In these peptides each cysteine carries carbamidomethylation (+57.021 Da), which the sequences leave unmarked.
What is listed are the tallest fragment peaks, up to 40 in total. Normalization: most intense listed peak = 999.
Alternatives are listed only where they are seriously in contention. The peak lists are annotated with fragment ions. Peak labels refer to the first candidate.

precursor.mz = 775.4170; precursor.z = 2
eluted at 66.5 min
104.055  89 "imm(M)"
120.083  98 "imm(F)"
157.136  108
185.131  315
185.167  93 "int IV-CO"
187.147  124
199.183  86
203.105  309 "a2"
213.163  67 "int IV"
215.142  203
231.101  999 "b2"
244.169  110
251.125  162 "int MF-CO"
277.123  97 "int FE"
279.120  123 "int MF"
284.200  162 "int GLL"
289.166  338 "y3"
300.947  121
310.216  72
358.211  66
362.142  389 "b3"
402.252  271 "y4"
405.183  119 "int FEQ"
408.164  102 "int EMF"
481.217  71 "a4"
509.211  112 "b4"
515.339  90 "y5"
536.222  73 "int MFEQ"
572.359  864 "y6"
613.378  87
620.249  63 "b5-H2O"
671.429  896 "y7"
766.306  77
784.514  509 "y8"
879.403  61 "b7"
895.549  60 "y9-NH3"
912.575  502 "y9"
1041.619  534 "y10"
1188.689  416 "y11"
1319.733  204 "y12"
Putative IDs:
* TEMFEQIVGLLGGR: firm
Modified residues: none | Calculated monoisotopic mass: 1548.7970 Da | Error: +14.5 ppm | Matched intensity: 85% | Cleavages seen: 10 of 13 | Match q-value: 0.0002

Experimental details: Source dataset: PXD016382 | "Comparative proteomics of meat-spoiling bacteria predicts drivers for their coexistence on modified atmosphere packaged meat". Recorded for this sample: material: bacterial cells; medium: meat simulation medium; time: exponential growth phase. Enzyme: trypsin. Fragmentation was carried out by HCD, with Q Exactive HF-X as the instrument.